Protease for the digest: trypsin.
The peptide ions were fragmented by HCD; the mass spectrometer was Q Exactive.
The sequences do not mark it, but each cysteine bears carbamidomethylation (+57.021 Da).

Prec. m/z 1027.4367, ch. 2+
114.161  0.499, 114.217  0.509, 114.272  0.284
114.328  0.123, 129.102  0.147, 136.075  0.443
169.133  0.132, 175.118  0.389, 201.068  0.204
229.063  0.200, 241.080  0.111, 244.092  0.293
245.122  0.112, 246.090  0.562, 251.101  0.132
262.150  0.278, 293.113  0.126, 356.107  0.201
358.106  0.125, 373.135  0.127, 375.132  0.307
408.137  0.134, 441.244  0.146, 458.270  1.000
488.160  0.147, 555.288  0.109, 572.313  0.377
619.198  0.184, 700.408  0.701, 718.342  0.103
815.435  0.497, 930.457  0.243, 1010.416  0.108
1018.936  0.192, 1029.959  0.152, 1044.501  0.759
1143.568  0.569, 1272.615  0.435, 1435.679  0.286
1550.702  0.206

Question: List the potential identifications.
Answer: MNEEDYEVNDDKNPVSR - high, 99%

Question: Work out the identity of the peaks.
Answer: [(136.075, "immonium Y"), (175.118, "y1"), (229.063, "b2-17"), (244.092, "int NE"), (245.122, "y2-17"), (246.090, "b2"), (262.150, "y2"), (293.113, "int YE"), (358.106, "b3-17"), (373.135, "int NEE"), (375.132, "b3"), (408.137, "int EDY"), (441.244, "y4-17"), (458.270, "y4"), (488.160, "int NEED"), (555.288, "y5-17"), (572.313, "y5"), (619.198, "b5"), (700.408, "y6"), (718.342, "y12^2"), (815.435, "y7"), (930.457, "y8"), (1044.501, "y9"), (1143.568, "y10"), (1272.615, "y11"), (1435.679, "y12"), (1550.702, "y13")]

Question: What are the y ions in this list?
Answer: y1, y2, y4, y5, y6, y7, y8, y9, y10, y11, y12 and y13.